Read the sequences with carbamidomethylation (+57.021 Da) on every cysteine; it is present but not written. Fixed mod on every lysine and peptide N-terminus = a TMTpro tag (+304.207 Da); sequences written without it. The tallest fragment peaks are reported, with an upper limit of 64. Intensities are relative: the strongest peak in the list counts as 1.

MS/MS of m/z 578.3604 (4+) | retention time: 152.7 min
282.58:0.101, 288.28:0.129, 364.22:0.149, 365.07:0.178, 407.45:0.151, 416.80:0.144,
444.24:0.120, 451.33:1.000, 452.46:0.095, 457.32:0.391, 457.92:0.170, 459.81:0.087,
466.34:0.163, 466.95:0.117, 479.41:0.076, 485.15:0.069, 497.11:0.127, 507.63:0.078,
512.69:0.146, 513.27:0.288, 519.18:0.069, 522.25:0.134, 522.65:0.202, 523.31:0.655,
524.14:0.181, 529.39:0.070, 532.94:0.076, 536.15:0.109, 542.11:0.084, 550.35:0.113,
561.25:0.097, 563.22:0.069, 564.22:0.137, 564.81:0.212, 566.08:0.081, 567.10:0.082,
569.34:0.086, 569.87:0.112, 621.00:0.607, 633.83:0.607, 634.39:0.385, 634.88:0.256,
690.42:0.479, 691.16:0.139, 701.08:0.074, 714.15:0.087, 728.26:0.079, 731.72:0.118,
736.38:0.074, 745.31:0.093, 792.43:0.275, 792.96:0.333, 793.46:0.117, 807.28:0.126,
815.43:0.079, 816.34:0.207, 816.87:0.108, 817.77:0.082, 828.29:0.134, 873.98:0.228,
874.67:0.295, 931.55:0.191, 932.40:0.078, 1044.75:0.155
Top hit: LDVLSVIPTDLLYIK
Confidence: very high
Other possibilities: none in contention
Calculated mass: 2309.4107 Da | Bond coverage: 6 of 14 | Protein: Cyclic nucleotide-gated channel alpha-1 (Cnga1, P29974) | Location: 240-254 | Measured neutral mass: 2309.412 Da | Order not fixed by the main ion series: L1-V6, P8-L11
Marked peaks: 451.33: y1 | 452.46: y1 13C | 523.31: b7++ | 633.83: y8++ | 690.42: y9++ | 736.38: b11++ | 792.96: b12++ | 873.98: b13++ | 931.55: b6 | 932.40: b6 13C | 1044.75: b7

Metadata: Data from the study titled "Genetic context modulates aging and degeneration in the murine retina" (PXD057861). The specimen is from Mus musculus. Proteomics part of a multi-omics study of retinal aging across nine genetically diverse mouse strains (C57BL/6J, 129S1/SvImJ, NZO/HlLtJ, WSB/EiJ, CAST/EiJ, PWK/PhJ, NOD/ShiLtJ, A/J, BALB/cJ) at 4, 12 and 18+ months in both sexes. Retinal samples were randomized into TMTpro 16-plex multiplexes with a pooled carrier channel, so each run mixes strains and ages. Conditions of this sample: material: retina; mixed conditions: nine mouse strains at 4, 12 and 18 months, both sexes, plus pooled carrier channel. Proteolytic enzyme: trypsin. Instrument used: Orbitrap Eclipse. Fragmentation used: CID. Low-resolution MS/MS; allow 0.5 m/z on fragment masses.